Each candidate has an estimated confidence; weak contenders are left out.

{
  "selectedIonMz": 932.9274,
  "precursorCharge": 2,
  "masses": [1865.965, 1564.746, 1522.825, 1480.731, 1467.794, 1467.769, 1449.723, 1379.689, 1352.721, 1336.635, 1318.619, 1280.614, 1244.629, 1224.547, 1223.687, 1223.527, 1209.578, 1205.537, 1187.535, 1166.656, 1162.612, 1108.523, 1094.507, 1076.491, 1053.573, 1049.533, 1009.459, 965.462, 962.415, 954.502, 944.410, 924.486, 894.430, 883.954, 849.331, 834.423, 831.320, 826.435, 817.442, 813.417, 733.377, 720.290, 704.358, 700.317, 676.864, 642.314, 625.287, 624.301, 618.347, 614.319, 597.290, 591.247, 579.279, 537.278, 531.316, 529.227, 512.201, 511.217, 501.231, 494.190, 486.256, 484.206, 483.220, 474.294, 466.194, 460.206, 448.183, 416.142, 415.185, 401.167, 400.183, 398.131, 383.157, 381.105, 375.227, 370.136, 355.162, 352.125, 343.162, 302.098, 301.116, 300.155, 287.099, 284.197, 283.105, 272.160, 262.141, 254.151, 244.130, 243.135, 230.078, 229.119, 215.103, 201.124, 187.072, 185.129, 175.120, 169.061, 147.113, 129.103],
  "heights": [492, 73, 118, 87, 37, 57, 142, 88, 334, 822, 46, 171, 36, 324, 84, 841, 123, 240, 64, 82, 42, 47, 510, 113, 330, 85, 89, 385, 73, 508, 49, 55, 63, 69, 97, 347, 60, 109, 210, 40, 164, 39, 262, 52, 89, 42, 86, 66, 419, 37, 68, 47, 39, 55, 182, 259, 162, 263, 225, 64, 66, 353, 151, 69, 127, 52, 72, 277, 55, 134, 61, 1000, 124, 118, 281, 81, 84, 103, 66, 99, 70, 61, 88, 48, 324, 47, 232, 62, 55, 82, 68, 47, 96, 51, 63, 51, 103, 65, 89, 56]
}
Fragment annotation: {"147.113": "y1", "262.141": "y2", "375.227": "y3", "474.294": "y4", "531.316": "y5", "618.347": "y6", "733.377": "y7", "834.423": "y8", "965.462": "y9", "1094.507": "y10", "1336.635": "y12", "1449.723": "y13", "1564.746": "y14", "187.072": "b2", "301.116": "b3", "416.142": "b4", "529.227": "b5", "642.314": "b6", "129.103": "y1-H2O", "244.130": "y2-H2O", "1076.491": "y10-H2O", "1205.537": "y11-H2O", "1318.619": "y12-H2O", "169.061": "b2-H2O", "283.105": "b3-H2O", "398.131": "b4-H2O", "511.217": "b5-H2O", "512.201": "b5-NH3", "624.301": "b6-H2O", "625.287": "b6-NH3", "501.231": "a5", "614.319": "a6", "201.124": "DL-CO internal", "229.119": "DL internal", "230.078": "ND internal", "243.135": "IE internal", "287.099": "GND internal", "343.162": "NDL internal", "400.183": "GNDL internal"}
Peptide: EGNDLIEEMTDSGVIDK (very high, 99%)
PTMs: none | Chemical formula: C76H125N19O33S | Calculated mass: 1863.8408 Da | Share of listed intensity explained: 50% | Bonds covered: 15 of 16 | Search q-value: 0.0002 | Species: Streptomyces rimosus | Residues whose order the peaks leave open: E1-G2

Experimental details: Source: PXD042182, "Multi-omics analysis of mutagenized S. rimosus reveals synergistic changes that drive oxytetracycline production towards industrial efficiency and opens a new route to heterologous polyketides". The material is from Streptomyces rimosus subsp. rimosus. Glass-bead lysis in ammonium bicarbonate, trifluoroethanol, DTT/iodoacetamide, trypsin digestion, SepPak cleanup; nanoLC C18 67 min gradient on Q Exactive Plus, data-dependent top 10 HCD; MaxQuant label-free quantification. Conditions of this sample: material: cells. Digest: trypsin. The software merged each recognised isotope cluster into one peak at charge 1.